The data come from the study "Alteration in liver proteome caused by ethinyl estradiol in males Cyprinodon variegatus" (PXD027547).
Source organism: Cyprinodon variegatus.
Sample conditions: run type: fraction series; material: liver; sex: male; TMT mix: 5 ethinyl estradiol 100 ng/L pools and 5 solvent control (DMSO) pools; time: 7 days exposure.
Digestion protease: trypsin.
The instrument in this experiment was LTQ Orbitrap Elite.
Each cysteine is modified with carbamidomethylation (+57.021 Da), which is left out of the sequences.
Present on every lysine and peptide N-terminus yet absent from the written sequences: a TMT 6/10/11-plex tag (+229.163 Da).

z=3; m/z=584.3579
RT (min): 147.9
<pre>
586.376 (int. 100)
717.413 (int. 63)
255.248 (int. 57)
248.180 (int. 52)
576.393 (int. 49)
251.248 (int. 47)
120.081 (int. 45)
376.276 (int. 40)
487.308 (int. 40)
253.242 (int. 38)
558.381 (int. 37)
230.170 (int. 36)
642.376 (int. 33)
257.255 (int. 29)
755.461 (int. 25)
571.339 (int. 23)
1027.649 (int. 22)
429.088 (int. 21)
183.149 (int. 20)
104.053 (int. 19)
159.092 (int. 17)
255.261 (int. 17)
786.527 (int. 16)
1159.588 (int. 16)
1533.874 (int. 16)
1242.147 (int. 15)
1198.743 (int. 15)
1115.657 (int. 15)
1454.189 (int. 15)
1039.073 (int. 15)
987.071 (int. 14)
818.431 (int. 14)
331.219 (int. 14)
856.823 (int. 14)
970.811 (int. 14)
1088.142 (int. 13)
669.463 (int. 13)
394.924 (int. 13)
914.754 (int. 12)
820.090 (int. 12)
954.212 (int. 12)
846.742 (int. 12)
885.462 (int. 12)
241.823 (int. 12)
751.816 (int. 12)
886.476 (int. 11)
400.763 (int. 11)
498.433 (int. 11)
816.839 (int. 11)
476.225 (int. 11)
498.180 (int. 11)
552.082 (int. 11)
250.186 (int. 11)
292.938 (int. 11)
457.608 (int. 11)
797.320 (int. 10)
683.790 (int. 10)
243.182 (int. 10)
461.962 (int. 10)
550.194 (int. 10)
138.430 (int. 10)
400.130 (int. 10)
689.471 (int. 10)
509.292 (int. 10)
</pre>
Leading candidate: TVGVMFTPLTVK
Estimated confidence: very strong
Modified residues: only the fixed ones
Chemical formula: C76[13C]8H141N15[15N]2O20S
Mass error: +2.9 ppm
Bond coverage: 8 of 11
Organism: Cyprinodon variegatus
Observed mass: 1750.052 Da
Order not shown by the fragments: V2-G3, F6-T7, T10-V11
Marked peaks:
mz,ion
376.28,y1
576.39,y3
689.47,y4
786.53,y5
331.22,b1
487.31,b3
586.38,b4
717.41,b5
558.38,y3-H2O
104.05,imm. M
120.08,imm. F
230.17,tag ion